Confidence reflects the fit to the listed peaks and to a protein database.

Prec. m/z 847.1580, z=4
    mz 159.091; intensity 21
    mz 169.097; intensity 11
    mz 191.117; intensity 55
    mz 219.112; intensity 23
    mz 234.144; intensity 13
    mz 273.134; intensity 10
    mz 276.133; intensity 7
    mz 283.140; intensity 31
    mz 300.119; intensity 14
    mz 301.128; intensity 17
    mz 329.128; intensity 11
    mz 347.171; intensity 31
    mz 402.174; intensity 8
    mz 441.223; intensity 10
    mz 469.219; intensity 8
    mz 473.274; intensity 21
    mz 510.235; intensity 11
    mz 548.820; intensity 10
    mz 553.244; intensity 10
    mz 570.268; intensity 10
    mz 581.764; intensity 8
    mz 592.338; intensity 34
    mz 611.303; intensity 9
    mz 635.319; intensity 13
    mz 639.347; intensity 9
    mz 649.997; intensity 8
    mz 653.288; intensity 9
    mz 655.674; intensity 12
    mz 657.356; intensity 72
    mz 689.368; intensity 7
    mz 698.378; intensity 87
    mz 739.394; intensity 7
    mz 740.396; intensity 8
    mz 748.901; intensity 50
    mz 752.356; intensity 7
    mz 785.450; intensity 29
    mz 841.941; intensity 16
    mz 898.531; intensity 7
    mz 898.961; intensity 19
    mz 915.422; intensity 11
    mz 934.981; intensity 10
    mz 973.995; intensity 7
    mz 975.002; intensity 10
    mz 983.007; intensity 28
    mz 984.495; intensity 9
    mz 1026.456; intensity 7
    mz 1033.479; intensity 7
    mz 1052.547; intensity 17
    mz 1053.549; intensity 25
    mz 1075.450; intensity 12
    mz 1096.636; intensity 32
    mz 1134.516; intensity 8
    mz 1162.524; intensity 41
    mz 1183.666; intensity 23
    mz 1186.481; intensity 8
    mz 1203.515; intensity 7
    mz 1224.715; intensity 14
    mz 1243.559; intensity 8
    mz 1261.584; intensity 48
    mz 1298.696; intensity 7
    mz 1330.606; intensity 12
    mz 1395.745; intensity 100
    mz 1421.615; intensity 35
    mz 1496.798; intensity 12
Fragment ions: {"y2": 234.144, "y5": 473.274, "y7": 657.356, "y8": 785.450, "y9": 898.531, "y11": 1096.636, "y11 2+": 548.820, "y12": 1183.666, "y12 2+": 592.338, "y13": 1298.696, "y14": 1395.745, "y14 2+": 698.378, "y15": 1496.798, "y15 2+": 748.901, "y16 2+": 841.941, "y17 2+": 898.961, "y19 2+": 983.007, "y19 3+": 655.674, "b2": 219.112, "b3": 347.171, "b4": 510.235, "b9": 1033.479, "b10": 1162.524, "b10 2+": 581.764, "b11": 1261.584, "b12": 1421.615, "y7-H2O": 639.347, "y14-H2O 2+": 689.368, "y19-H2O 2+": 973.995, "a2": 191.117, "a10": 1134.516, "int(PA)": 169.097, "int(NW-CO)": 273.134, "int(FQ)": 276.133, "int(PAN)": 283.140, "int(PDS)": 300.119, "int(NW)": 301.128, "int(C[Carbamidomethyl]PA)": 329.128, "int(NWT)": 402.174, "int(PANW)": 469.219, "int(PANWT)": 570.268, "int(PDSPTI)": 611.303, "immonium W": 159.091}
Proposed sequence: AFQYVETHGEVC[Carbamidomethyl]PANWTPDSPTIKPSPAASK
Conf.: firm
Modifications: carbamidomethylation on C12
Error: -1.7 ppm
Explained intensity: 82%
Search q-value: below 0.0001
From protein: Thioredoxin-dependent peroxide reductase, mitochondrial (PRDX3, P30048)
Position in protein: 218-248
Organism: Homo sapiens

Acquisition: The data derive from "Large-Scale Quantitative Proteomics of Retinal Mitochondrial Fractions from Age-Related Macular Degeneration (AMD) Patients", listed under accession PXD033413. The sample was sourced from Homo sapiens. Enzyme: trypsin. Mass spectrometer: Orbitrap Fusion Lumos.